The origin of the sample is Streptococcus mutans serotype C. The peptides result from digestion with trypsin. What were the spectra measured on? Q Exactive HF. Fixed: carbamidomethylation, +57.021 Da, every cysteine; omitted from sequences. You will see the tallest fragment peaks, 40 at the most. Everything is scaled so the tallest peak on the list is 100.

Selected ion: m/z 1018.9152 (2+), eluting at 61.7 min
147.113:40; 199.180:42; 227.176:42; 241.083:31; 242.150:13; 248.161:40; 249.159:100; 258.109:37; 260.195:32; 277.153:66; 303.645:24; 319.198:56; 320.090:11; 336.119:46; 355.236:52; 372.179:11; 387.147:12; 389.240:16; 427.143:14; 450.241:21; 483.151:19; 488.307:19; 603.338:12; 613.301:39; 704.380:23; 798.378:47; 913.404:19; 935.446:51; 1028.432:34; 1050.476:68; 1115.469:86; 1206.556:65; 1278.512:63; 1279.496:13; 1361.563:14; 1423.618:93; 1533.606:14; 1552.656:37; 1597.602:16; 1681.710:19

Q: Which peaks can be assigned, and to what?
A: y1 (147.113) | y2 (248.161) | y3 (319.198) | y4 (450.241) | y5 (613.301) | y7 (798.378) | y8 (913.404) | y9 (1028.432) | y10 (1115.469) | y11 (1278.512) | y14 (1597.602) | b2 (277.153) | y12-CH4SO (1361.563) | y14-CH4SO (1533.606) | a2 (249.159) | internal-GDM(+15.99) (320.090) | internal-YGD (336.119) | internal-YGDM(+15.99) (483.151)

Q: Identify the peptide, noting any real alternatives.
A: LYYGDM(+15.99)YSDDGQYMATK
ID confidence: 0.99
Probably co-isolated: ILQEEGCGVDCATDVELK [z=2] - b2 (227.176) | y2 (260.195) | y3 (389.240) | y4 (488.307) | y5 (603.338) | y6 (704.380) | y8 (935.446) | y9 (1050.476) | y13 (1423.618) | y14 (1552.656) | y15 (1681.710)